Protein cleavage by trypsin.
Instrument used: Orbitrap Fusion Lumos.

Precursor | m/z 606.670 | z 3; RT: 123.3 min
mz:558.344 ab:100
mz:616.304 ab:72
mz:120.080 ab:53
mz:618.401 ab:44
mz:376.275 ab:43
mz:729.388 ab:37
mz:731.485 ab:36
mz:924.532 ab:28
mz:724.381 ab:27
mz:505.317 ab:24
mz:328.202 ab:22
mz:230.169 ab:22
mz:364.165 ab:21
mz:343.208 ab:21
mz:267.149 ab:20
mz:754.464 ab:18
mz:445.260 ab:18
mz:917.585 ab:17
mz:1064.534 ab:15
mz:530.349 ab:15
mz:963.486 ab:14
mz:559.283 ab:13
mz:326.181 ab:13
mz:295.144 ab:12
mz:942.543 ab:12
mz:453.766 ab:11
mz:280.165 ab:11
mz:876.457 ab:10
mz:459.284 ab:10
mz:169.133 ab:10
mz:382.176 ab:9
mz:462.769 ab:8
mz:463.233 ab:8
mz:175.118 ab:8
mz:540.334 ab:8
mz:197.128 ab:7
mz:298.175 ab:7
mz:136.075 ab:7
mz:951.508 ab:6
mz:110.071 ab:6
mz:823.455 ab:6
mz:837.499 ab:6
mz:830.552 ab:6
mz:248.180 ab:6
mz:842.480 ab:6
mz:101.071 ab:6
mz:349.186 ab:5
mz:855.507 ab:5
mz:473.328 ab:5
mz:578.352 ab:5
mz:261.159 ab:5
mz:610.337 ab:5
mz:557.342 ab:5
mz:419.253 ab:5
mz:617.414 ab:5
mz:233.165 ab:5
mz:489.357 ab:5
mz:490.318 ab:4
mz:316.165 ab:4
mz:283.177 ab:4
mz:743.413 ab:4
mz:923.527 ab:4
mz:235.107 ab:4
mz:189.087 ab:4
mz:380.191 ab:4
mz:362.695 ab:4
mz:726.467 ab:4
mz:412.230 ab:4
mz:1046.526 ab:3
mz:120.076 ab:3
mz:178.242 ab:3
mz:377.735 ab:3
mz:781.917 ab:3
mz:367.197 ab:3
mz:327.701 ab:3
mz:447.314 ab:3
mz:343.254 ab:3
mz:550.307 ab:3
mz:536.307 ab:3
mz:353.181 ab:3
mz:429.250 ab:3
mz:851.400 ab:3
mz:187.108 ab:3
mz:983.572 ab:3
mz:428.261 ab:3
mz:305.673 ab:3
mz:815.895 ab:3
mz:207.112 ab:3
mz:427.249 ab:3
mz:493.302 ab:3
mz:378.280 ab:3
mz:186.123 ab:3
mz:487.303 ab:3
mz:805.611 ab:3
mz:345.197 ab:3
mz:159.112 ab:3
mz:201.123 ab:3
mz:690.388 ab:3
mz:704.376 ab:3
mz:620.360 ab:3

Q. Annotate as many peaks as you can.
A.
175.118: y1
343.208: y3
559.283: y5
616.304: y6
729.388: y7
876.457: y8
963.486: y9
1064.534: y10
445.260: b3
558.344: b4
754.464: b6
855.507: b7
942.543: b8
326.181: y3-NH3
1046.526: y10-H2O
427.249: b3-H2O
540.334: b4-H2O
837.499: b7-H2O
924.532: b8-H2O
530.349: a4
726.467: a6
169.133: internal PV-CO
189.087: internal TS
197.128: internal PV
201.123: internal SI
207.112: internal SF-CO
233.165: internal FL-CO
235.107: internal SF
261.159: internal FL
280.165: internal SIP-H2O
298.175: internal SIP
120.080: immonium F
230.169: intact tag

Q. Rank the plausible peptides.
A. (tmt)-AGSIPVTSFLGSEPAR
Certainty: confident

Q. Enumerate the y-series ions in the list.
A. y1, y3, y5, y6, y7, y8, y9 and y10.

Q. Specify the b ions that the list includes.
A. b3, b4, b6, b7 and b8.

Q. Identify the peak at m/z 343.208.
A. Assignment for m/z 343.208: y3, i.e. the last 3 residues (PAR), charge 1+.